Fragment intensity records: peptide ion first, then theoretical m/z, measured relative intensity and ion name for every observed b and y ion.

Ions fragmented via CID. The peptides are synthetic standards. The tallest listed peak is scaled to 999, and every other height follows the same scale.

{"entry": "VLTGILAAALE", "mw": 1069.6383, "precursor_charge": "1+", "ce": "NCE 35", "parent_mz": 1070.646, "peak_list": [[314.207, 1, "b3"], [332.182, 1, "y3"], [371.229, 3, "b4"], [403.219, 1, "y4"], [474.256, 3, "y5"], [484.313, 8, "b5"], [587.340, 17, "y6"], [597.397, 35, "b6"], [668.434, 78, "b7"], [700.424, 2, "y7"], [739.471, 230, "b8"], [757.445, 9, "y8"], [810.508, 936, "b9"], [858.493, 20, "y9"], [923.592, 999, "b10"], [971.577, 3, "y10"]]}

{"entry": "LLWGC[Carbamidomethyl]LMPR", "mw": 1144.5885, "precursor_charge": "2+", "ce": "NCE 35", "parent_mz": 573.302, "peak_list": [[175.119, 26, "y1"], [227.175, 103, "b2"], [272.172, 239, "y2"], [338.667, 13, "y5++"], [367.178, 5, "y6++"], [403.212, 139, "y3"], [413.255, 68, "b3"], [460.217, 999, "y7++"], [470.276, 55, "b4"], [516.296, 136, "y4"], [630.307, 30, "b5"], [676.327, 102, "y5"], [733.348, 267, "y6"], [743.391, 81, "b6"], [874.431, 230, "b7"], [919.428, 581, "y7"], [971.484, 13, "b8"], [1032.512, 14, "y8"]]}

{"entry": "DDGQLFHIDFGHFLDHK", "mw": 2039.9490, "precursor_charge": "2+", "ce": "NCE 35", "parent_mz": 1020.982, "peak_list": [[284.172, 5, "y2"], [288.083, 7, "b3"], [399.199, 19, "y3"], [416.141, 28, "b4"], [512.283, 44, "y4"], [521.235, 24, "b9++"], [529.225, 46, "b5"], [558.267, 12, "y9++"], [594.770, 17, "b10++"], [623.280, 17, "b11++"], [659.351, 108, "y5"], [676.294, 61, "b6"], [683.339, 54, "y11++"], [691.810, 14, "b12++"], [756.873, 121, "y12++"], [765.344, 35, "b13++"], [796.410, 110, "y6"], [813.353, 337, "b7"], [813.415, 337, "y13++"], [821.886, 33, "b14++"], [853.432, 132, "y7"], [877.444, 19, "y14++"], [879.400, 110, "b15++"], [905.955, 999, "y15++"], [926.437, 336, "b8"], [947.929, 520, "b16++"], [963.468, 542, "y16++"], [1000.500, 534, "y8"], [1041.464, 459, "b9"], [1115.527, 349, "y9"], [1188.532, 149, "b10"], [1228.611, 245, "y10"], [1245.553, 111, "b11"], [1365.670, 343, "y11"], [1382.612, 102, "b12"], [1512.738, 141, "y12"], [1529.681, 99, "b13"], [1625.822, 37, "y13"], [1642.765, 131, "b14"], [1753.881, 10, "y14"], [1757.792, 607, "b15"], [1894.851, 28, "b16"]]}

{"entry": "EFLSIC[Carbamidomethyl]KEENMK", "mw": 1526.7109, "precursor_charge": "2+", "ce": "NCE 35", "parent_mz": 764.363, "peak_list": [[277.118, 171, "b2"], [278.153, 73, "y2"], [389.692, 13, "y6++"], [390.202, 52, "b3"], [392.196, 191, "y3"], [469.707, 75, "y7++"], [477.234, 89, "b4"], [504.247, 65, "b8++"], [521.239, 194, "y4"], [526.249, 126, "y8++"], [568.768, 7, "b9++"], [569.765, 420, "y9++"], [590.318, 45, "b5"], [626.307, 574, "y10++"], [650.281, 686, "y5"], [699.841, 430, "y11++"], [750.349, 53, "b6"], [778.376, 245, "y6"], [878.444, 46, "b7"], [938.407, 999, "y7"], [1007.487, 146, "b8"], [1051.491, 367, "y8"], [1136.529, 182, "b9"], [1138.523, 587, "y9"], [1250.572, 111, "b10"], [1251.607, 193, "y10"], [1381.613, 108, "b11"], [1398.676, 3, "y11"]]}

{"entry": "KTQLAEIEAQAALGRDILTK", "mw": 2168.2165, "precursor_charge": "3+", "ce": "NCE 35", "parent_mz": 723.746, "peak_list": [[230.150, 23, "b2"], [236.150, 1, "b4++"], [248.160, 38, "y2"], [295.181, 2, "y5++"], [336.190, 1, "b6++"], [358.208, 5, "b3"], [361.245, 30, "y3"], [373.232, 1, "y6++"], [401.743, 9, "y7++"], [457.253, 9, "b8++"], [458.285, 10, "y8++"], [471.293, 22, "b4"], [474.329, 100, "y4"], [492.772, 16, "b9++"], [493.803, 14, "y9++"], [529.322, 12, "y10++"], [542.330, 25, "b5"], [589.356, 16, "y5"], [592.320, 31, "b11++"], [593.351, 21, "y11++"], [627.838, 14, "b12++"], [628.870, 57, "y12++"], [671.372, 38, "b6"], [684.380, 20, "b13++"], [693.391, 79, "y13++"], [745.457, 14, "y6"], [749.933, 110, "y14++"], [784.456, 50, "b7"], [790.941, 22, "b15++"], [802.478, 74, "y7"], [814.454, 194, "y15++"], [848.455, 158, "b16++"], [849.973, 426, "y16++"], [904.997, 129, "b17++"], [906.515, 365, "y17++"], [913.499, 56, "b8"], [915.562, 63, "y8"], [961.539, 340, "b18++"], [970.544, 431, "y18++"], [984.536, 25, "b9"], [986.599, 60, "y9"], [1012.063, 296, "b19++"], [1021.068, 999, "y19++"], [1057.636, 44, "y10"], [1112.595, 10, "b10"], [1183.632, 4, "b11"], [1185.695, 13, "y11"], [1254.669, 9, "b12"], [1256.732, 11, "y12"], [1367.753, 7, "b13"], [1385.775, 8, "y13"], [1424.774, 1, "b14"], [1498.859, 3, "y14"], [1580.875, 2, "b15"], [1627.901, 1, "y15"], [1698.938, 1, "y16"], [1812.023, 1, "y17"]]}

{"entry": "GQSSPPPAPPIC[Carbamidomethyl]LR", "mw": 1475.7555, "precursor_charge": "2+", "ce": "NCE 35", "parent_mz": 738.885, "peak_list": [[273.119, 1, "b3"], [288.203, 2, "y2"], [360.151, 7, "b4"], [448.234, 17, "y3"], [457.204, 8, "b5"], [462.260, 17, "y8++"], [510.787, 60, "y9++"], [554.257, 4, "b6"], [559.313, 999, "y10++"], [561.318, 16, "y4"], [602.829, 60, "y11++"], [646.345, 16, "y12++"], [651.310, 2, "b7"], [658.370, 9, "y5"], [710.374, 6, "y13++"], [722.347, 124, "b8"], [755.423, 247, "y6"], [819.400, 5, "b9"], [826.460, 5, "y7"], [916.452, 1, "b10"], [923.513, 39, "y8"], [1020.566, 85, "y9"], [1029.536, 13, "b11"], [1117.619, 117, "y10"], [1189.567, 3, "b12"], [1204.651, 8, "y11"], [1291.683, 11, "y12"], [1302.651, 8, "b13"], [1419.741, 1, "y13"]]}

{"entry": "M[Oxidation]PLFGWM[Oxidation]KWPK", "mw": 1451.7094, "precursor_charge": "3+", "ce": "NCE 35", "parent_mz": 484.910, "peak_list": [[147.113, 13, "y1"], [215.626, 4, "y3++"], [244.166, 133, "y2"], [245.095, 83, "b2"], [279.674, 18, "y4++"], [353.191, 74, "y5++"], [358.180, 66, "b3"], [430.245, 111, "y3"], [446.231, 59, "y6++"], [474.742, 370, "y7++"], [505.248, 48, "b4"], [548.276, 826, "y8++"], [558.340, 78, "y4"], [562.269, 29, "b5"], [604.818, 538, "y9++"], [605.283, 538, "b9++"], [653.344, 999, "y10++"], [653.809, 999, "b10++"], [705.375, 50, "y5"], [748.349, 106, "b6"], [891.455, 4, "y6"], [895.384, 19, "b7"], [948.476, 7, "y7"], [1023.479, 4, "b8"], [1095.544, 2, "y8"], [1209.558, 1, "b9"]]}

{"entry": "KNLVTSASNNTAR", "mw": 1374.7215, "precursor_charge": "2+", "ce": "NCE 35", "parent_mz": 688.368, "peak_list": [[243.145, 27, "b2"], [246.156, 11, "y2"], [322.192, 5, "b6++"], [347.204, 14, "y3"], [356.229, 21, "b3"], [367.183, 1, "y7++"], [401.227, 4, "b8++"], [455.298, 136, "b4"], [458.248, 1, "b9++"], [461.223, 20, "y9++"], [461.247, 20, "y4"], [510.757, 9, "y10++"], [515.270, 6, "b10++"], [556.345, 54, "b5"], [575.290, 51, "y5"], [624.321, 20, "y12++"], [643.377, 46, "b6"], [662.322, 218, "y6"], [714.414, 46, "b7"], [733.359, 158, "y7"], [801.446, 29, "b8"], [820.391, 383, "y8"], [915.489, 10, "b9"], [921.438, 999, "y9"], [1020.507, 312, "y10"], [1029.532, 9, "b10"], [1130.580, 14, "b11"], [1133.591, 210, "y11"], [1201.617, 23, "b12"], [1247.634, 248, "y12"]]}